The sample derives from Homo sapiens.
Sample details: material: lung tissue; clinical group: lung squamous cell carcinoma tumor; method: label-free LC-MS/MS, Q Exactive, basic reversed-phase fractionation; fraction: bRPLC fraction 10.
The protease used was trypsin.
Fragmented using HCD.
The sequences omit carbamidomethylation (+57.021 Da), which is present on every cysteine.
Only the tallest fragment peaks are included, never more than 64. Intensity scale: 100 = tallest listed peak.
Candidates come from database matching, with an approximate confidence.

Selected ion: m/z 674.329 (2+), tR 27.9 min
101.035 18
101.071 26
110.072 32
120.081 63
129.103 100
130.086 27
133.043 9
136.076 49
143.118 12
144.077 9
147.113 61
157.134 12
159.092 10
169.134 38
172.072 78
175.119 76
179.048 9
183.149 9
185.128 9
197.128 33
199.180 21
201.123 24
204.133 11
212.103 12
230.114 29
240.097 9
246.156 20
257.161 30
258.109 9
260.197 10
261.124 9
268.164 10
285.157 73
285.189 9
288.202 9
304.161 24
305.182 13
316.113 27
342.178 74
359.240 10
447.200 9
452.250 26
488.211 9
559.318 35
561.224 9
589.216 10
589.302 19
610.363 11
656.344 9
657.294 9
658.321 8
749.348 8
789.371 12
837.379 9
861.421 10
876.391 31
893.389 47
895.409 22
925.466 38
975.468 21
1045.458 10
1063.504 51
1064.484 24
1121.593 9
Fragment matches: b1 = 101.035; H immonium = 110.072; F immonium = 120.081; y1-H2O = 129.103; y1-NH3 = 130.086; C(cam) immonium = 133.043; a2 = 144.077; y1 = 147.113; int(AL-CO) = 157.134; b2 = 172.072; int(AL) = 185.128; y2 = 204.133; a3 = 257.161; b3 = 285.157; y3 = 305.182; b4 = 342.178; y8(2+) = 447.200; y4 = 452.250; y5 = 589.302; y6 = 749.348; y8 = 893.389; y10 = 1063.504
Putative IDs:
* (+43.01)-GALGLGSCHFTGK	99%
Molecular formula: C57H90N18O18S
Theoretical neutral mass: 1346.6401 Da
Protein's organism: Homo sapiens
Measured neutral mass: 1346.643 Da
Order not fixed by the main ion series: G6-S7